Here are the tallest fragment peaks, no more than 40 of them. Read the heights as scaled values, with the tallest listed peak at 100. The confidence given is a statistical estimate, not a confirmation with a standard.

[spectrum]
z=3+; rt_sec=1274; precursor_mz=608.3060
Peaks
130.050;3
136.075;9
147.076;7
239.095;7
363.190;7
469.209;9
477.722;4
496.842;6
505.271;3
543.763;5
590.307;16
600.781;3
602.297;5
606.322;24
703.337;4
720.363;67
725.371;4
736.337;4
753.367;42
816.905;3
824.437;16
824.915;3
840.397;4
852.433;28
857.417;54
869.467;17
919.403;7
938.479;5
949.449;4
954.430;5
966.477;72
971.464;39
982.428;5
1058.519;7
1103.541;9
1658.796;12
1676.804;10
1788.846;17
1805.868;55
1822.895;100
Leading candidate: NGRVYYVNHNTRTTQ - almost certain, 99%
Calculated monoisotopic mass: 1821.8870 Da; Bonds covered: 8 of 14; Protein: NEDD4-like E3 ubiquitin-protein ligase WWP2 (WWP2, O00308); Protein positions: 417-431; Protein's organism: Homo sapiens; Neutral mass: 1821.896 Da
Ions assigned:
1822.90 → prec
966.48 → b8
720.36 → y6
857.42 → y7
753.37 → b6
971.46 → y8
852.43 → b7
606.32 → y5
590.31 → b5
824.44 → a7
1658.80 → b14-H2O
1676.80 → b14
136.08 → Imm-Y
1103.54 → b9
147.08 → y1
543.76 → b9-NH3(2+)
938.48 → a8
954.43 → y8-NH3
602.30 → prec-H2O(3+)
725.37 → a6
840.40 → y7-NH3
477.72 → y8-NH3(2+)
736.34 → b6-NH3
703.34 → y6-NH3
949.45 → b8-NH3
600.78 → b10-NH3(2+)
130.05 → y1-NH3
505.27 → y4

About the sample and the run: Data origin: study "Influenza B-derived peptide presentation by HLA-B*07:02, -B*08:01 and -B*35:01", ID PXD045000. Taxonomy: Homo sapiens. Experimental condition: strain: C1R.B*35:01; material: B-lymphoblastoid cells; genotype: transfected with HLA-B*35:01; treatment: uninfected; extract: HLA class I peptides immunopurified with W6/32 antibody; fraction: pool 7. Digestion: none; peptides measured without protease treatment. Recorded on Q Exactive.